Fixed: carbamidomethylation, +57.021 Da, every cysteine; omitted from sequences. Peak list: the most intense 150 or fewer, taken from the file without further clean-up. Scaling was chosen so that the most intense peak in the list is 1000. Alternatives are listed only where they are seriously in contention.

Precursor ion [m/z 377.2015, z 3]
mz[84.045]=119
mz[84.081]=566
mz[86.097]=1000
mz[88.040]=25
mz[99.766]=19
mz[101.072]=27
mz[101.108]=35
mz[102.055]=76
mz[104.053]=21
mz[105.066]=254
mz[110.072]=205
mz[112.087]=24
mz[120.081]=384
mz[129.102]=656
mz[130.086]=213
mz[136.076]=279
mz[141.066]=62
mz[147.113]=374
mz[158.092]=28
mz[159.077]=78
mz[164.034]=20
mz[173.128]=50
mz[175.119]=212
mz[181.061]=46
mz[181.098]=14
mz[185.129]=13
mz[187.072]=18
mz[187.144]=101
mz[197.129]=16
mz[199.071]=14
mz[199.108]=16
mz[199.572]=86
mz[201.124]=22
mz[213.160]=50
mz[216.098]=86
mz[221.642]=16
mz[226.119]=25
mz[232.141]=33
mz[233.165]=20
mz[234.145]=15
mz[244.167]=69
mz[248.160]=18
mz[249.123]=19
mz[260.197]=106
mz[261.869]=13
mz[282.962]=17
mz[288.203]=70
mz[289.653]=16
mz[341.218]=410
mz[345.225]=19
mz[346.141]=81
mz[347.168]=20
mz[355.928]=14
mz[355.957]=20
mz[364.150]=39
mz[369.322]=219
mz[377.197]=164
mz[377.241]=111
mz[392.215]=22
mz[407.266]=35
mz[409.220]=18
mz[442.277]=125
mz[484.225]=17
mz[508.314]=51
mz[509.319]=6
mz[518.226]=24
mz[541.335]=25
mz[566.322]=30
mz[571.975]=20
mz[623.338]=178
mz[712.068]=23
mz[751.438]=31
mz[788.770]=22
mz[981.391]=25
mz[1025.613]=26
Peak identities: y1 +K = 147.113 | y2 +L = 260.197 | y3 +F = 407.266 | y4 +T = 508.314 | y5 +D = 623.338 | y6 +K = 751.438 | b2 +SQ = 216.098 | y1-H2O = 129.102 | y1-NH3 = 130.086 | b2-NH3 = 199.071 | internal DTF-H2O = 346.141 | internal DTF = 364.150 | imm(Q-NH3) = 84.045 | imm(K-NH3) = 84.081 | imm(L/I) = 86.097 | imm(D) = 88.040 | imm(Q) = 101.072 | imm(K) = 101.108 | imm(F) = 120.081 | imm(Y) = 136.076 | y4+i = 509.319
First choice: SQYKDTFLK
Est. probability: 0.99
Modified residues: none | Elemental formula: C52H80N12O16 | Precursor error: +1.0 ppm | Backbone bonds with an ion: 7 of 8 | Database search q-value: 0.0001 | Protein: Dihydrolipoyllysine-residue succinyltransferase component of 2-oxoglutarate dehydrogenase complex, mitochondrial (A0A3Q0KJW2) | Species: Schistosoma mansoni | Order not fixed by the main ion series: S1-Q2

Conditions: This one is from Schistosoma mansoni. Experimental condition: material: esophageal fragment; time: adult, 45 days after mouse infection. Digest: trypsin.